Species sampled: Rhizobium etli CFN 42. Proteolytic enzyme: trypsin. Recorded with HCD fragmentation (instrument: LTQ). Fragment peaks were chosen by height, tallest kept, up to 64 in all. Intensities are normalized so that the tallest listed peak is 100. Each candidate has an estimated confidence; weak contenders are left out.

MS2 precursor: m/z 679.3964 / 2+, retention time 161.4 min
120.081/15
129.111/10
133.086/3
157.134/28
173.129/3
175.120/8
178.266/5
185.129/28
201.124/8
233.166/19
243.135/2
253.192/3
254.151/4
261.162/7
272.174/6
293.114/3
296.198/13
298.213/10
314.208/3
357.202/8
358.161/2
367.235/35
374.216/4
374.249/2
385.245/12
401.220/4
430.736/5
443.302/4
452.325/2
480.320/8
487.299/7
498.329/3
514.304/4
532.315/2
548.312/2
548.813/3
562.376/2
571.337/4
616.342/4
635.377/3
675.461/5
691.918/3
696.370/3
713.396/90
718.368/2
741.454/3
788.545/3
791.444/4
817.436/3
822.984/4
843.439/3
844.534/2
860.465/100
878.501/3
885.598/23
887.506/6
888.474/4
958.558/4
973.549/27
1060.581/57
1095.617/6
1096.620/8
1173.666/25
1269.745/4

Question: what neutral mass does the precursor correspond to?
Neutral mass: 1356.778 Da; formula: (m/z − 1.00728) × 2.

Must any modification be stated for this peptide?
No modifications to list.

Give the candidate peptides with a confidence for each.
AILSIFPEIAQR
Conf.: firm, 99%

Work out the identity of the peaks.
- y(7), 860.465
- y(6), 713.396
- y(9), 1060.581
- b(4)-H2O, 367.235
- a(2), 157.134
- b(2), 185.129
- y(8), 973.549
- y(10), 1173.666
- int IF-CO, 233.166
- immonium F, 120.081
- int ILS-H2O, 296.198
- b(4), 385.245
- b(3), 298.213
- b(5)-H2O, 480.320
- y(6)(2+), 357.202
- int LS, 201.124
- y(1), 175.120
- y(4), 487.299
- int IF, 261.162
- y(7)(2+), 430.736
- y(3), 374.216
- y(5), 616.342
- y(7)-NH3, 843.439
- int ILS, 314.208
- int LS-CO, 173.129
- y(6)-NH3, 696.370
- b(5), 498.329
- int EI, 243.135

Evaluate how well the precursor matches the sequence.
The error is +1.3 ppm relative to the theoretical m/z of 679.3955.

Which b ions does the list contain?
b2, b3, b4 and b5.

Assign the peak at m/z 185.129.
You are looking at b(2) at m/z 185.129, which corresponds to the first 2 residues (AI), charge 1+.

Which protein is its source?
Hypothetical conserved protein (RHE_CH02924, Q2K645), residues 262 to 273.